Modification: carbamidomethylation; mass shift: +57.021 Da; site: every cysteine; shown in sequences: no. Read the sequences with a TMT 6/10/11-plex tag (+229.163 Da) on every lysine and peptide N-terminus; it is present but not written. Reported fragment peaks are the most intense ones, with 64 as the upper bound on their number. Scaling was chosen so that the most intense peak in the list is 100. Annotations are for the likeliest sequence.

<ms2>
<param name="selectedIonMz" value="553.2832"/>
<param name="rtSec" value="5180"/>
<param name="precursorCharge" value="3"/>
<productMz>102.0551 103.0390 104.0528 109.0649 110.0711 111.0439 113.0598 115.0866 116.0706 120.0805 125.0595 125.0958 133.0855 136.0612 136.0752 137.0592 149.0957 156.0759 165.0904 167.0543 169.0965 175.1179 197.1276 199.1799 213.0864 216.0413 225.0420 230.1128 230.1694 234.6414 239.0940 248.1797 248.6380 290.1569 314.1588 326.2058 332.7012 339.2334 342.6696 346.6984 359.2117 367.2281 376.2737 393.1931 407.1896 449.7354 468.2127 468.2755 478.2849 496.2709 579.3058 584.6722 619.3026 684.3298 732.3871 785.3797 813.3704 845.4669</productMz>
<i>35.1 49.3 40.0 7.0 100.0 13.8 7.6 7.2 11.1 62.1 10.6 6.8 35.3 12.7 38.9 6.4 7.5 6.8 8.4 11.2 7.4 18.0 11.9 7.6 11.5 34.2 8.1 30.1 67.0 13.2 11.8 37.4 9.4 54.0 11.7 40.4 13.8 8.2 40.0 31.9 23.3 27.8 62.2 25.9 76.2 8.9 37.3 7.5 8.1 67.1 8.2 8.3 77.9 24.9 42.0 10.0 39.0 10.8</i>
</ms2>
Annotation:
102.0551 imm(E)
104.0528 imm(M)
110.0711 imm(H)
136.0752 imm(Y)
216.0413 imm(Y(ph))
230.1694 cleaved tag
248.6380 b_2(2+)
314.1588 b_3(2+)
342.6696 b_4(2+)
359.2117 b_1
376.2737 y_1
407.1896 b_5(2+)
468.2755 a_2
496.2709 b_2
619.3026 y_2
684.3298 b_4
732.3871 y_3
785.3797 a_5
813.3704 b_5
845.4669 y_4
Putative IDs:
#1 EHMGEILY(ph)K - 99%
PTMs: phosphorylation on Y8 | Calculated mass: 1656.8352 Da | Precursor mass error: -4.5 ppm | Cleavages seen: 8 of 8 | Protein: V-type proton ATPase catalytic subunit A (Atp6v1a, P50516) | Position in protein: 572-580 | Neutral mass: 1656.828 Da

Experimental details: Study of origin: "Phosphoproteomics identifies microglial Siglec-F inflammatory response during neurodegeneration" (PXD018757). The biological source of the sample is Mus musculus. Experimental condition: method: TMT labelled, phosphopeptide enrichment, LC-MS/MS; extract: phosphotyrosine enrichment. Cleaved with trypsin. Fragmentation used: HCD.